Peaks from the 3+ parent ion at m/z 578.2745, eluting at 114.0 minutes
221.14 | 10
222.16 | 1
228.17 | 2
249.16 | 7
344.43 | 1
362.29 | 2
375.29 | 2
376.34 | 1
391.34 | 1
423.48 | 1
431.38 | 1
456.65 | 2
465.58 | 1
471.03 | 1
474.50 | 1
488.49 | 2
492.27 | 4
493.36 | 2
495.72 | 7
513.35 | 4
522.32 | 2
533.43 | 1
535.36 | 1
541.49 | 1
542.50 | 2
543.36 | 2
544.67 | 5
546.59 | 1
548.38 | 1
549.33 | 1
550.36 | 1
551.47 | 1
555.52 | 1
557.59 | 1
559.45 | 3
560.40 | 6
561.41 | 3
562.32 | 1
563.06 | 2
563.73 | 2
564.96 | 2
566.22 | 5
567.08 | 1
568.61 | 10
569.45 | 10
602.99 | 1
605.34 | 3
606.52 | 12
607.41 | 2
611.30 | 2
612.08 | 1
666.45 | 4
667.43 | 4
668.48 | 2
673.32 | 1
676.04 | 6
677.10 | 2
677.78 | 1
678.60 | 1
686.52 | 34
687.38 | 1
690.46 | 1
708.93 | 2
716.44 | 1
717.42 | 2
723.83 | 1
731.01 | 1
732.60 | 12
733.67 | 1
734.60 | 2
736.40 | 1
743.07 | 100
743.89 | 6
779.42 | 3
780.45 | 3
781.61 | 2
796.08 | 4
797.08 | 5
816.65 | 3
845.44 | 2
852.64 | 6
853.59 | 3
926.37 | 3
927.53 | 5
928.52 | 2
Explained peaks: 513.35 -> y8++, 606.52 -> y9++, 686.52 -> y10++, 743.07 -> y11++, 816.65 -> y12++, 249.16 -> b2, 362.29 -> b3, 221.14 -> a2
Best hit: TFLC(cam)WINEEDHLR (very high)
PTMs: carbamidomethylation on C4
Elemental formula: C77H113N21O23S
Error: -1.3 ppm
Bonds covered: 5 of 12
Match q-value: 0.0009
Observed mass: 1731.802 Da

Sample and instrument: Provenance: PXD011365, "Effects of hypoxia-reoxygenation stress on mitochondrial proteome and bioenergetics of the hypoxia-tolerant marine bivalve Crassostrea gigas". Derived from Magallana gigas. Conditions of this sample: material: gill mitochondria; extract: phosphoprotein-enriched mitochondrial proteins. The protein sample was treated with trypsin for digestion. Frag. method: CID. The fragment scans are low resolution (about ±0.5 m/z).